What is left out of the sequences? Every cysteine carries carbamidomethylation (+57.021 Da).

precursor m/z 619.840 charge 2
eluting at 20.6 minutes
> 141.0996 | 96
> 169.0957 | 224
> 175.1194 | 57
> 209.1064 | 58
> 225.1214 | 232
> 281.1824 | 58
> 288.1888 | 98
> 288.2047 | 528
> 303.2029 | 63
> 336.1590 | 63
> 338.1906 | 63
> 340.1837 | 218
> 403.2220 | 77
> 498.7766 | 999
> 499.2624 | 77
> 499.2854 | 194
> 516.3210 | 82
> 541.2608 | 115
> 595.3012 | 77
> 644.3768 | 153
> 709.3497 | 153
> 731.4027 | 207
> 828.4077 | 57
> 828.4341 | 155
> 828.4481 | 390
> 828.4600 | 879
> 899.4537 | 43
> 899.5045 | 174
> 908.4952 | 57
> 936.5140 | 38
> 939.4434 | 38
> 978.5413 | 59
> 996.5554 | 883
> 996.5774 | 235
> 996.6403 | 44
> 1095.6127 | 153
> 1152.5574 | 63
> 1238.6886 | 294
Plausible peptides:
1) (+42.01)-TVPAPSQLDLR	99%
Matched intensity: 71%
Cleavages seen: 10 of 10
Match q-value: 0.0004
Measured neutral mass: 1237.665 Da
Peak assignments: 175.1194 y1, 288.2047 y2, 403.2220 y3, 516.3210 y4, 644.3768 y5, 731.4027 y6, 828.4600 y7, 899.5045 y8, 996.5554 y9, 498.7766 y9 2+, 1095.6127 y10, 340.1837 b3, 595.3012 b6, 499.2854 y4-NH3, 978.5413 y9-H2O, 225.1214 b2-H2O, 169.0957 internal-PA, 541.2608 internal-PSQLD

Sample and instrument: Experimental condition: organism: Mycobacterium bovis BCG; medium: Sauton medium; extract: SDS-PAGE gel band, in-gel trypsin digest. enzyme=trypsin. The experiment used TripleTOF 5600 as its mass spectrometer.